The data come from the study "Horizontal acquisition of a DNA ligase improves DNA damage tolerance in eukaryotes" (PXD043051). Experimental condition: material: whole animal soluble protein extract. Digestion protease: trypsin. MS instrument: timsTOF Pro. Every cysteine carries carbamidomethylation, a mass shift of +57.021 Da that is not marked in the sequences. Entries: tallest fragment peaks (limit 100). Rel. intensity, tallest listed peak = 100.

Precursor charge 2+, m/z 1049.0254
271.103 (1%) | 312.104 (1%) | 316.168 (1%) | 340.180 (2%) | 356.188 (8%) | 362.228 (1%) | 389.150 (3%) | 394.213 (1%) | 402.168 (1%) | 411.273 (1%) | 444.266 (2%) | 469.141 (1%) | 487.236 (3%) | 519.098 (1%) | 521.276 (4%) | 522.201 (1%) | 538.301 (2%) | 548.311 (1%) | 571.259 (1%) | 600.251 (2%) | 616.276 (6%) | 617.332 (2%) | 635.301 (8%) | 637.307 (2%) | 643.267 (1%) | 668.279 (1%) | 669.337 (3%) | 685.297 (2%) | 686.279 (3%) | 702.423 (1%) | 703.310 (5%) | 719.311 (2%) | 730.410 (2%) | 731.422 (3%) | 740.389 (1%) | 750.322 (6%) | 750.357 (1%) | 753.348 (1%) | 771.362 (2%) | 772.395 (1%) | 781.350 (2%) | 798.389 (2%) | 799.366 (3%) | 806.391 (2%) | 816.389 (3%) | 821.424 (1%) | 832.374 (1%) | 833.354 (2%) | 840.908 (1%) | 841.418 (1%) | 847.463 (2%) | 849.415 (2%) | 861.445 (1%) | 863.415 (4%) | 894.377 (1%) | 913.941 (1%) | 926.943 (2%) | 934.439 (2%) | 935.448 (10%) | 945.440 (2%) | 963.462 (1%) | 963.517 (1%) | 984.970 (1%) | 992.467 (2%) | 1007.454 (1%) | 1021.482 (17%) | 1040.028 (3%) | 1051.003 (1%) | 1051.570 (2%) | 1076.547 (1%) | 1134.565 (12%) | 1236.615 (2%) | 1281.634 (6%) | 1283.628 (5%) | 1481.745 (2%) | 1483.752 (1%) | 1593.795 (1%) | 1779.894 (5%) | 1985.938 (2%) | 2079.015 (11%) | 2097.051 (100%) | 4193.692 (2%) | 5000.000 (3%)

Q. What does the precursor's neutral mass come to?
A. M = (m/z − 1.00728) × 2 = 2096.036 Da.

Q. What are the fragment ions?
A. 635.30 y5; 750.32 y6 +D; 863.42 y7 +L; 934.44 y8 +A; 1021.48 y9 +S; 1134.57 y10 +L; 1281.63 y11 +F; 1481.75 y13 +SI; 935.45 y16++ +QME; 992.47 y17++ +N; 356.19 b3 +LNQ; 487.24 b4 +M; 616.28 b5 +E; 703.31 b6 +S; 816.39 b7 +I; 963.46 b8 +F; 1076.55 b9 +L; 1593.80 b14; 926.94 y16-NH3++; 685.30 b6-H2O; 686.28 b6-NH3; 798.39 b7-H2O; 799.37 b7-NH3; 945.44 b8-H2O; 389.15 QME internal

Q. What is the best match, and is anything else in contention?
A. LNQMESIFLSALDMYGHK (strong)